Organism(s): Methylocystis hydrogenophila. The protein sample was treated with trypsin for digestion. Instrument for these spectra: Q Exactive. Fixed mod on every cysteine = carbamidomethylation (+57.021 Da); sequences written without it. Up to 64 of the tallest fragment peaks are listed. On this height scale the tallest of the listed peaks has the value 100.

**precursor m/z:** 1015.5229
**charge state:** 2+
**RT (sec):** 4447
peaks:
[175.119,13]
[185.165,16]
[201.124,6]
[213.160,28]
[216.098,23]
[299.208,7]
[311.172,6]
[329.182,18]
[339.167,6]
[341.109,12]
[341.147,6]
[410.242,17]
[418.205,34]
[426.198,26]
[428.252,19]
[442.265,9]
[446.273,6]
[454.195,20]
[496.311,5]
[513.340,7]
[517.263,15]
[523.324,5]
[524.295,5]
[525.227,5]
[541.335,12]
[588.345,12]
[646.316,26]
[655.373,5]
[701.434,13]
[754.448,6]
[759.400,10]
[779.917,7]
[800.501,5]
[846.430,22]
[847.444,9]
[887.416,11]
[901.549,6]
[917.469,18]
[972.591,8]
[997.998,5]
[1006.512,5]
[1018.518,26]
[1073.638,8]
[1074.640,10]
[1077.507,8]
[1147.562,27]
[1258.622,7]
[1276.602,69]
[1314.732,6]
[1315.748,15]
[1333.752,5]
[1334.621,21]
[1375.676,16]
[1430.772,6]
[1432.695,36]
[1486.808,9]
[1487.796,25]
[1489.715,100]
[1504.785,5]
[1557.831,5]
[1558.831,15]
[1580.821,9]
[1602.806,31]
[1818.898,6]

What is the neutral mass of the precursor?
Neutral mass: 2029.031 Da; formula: (m/z − 1.00728) × 2.

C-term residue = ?
Arginine, symbol R.

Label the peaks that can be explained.
175.119 = y1+ +R; 418.205 = y4+ +GGE; 646.316 = y6+ +EV; 759.400 = y7+ +I; 846.430 = y8+ +S; 917.469 = y9+ +A; 1018.518 = y10+ +T; 1147.562 = y11+ +E; 1276.602 = y12+ +E; 1375.676 = y13+ +V; 1432.695 = y14+ +G; 1489.715 = y15+ +G; 1602.806 = y16+ +L; 213.160 = b2+ +VL; 428.252 = b4+ +SQ; 541.335 = b5+ +L; 655.373 = b7+ +GG; 754.448 = b8+ +V; 410.242 = b4-H2O+; 523.324 = b5-H2O+; 185.165 = a2+; 513.340 = a5+; 1006.512 = parent-H2O++; 201.124 = LS internal; 216.098 = SQ internal; 311.172 = LSQ-H2O internal; 329.182 = LSQ internal; 442.265 = LSQL internal

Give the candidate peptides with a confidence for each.
VLSQLGGVEETASIEVGGER
Certainty: 99%
Also possible: -

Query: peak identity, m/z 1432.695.
At m/z 1432.695: y14+, corresponding to the last 14 residues (GVEETASIEVGGER), charge 1+.

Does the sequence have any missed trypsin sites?
Count: 0.